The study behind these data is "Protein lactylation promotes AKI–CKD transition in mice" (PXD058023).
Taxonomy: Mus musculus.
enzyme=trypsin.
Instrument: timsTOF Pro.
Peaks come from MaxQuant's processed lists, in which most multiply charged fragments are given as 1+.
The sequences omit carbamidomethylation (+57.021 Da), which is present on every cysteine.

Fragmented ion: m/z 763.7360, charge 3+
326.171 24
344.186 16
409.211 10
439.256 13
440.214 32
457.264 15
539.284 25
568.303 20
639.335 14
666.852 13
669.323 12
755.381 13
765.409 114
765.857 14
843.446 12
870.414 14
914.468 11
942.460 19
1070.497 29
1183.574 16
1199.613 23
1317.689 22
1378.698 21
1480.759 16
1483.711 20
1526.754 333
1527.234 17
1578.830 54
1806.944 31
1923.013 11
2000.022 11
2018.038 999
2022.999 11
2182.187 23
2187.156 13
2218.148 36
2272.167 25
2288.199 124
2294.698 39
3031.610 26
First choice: not identified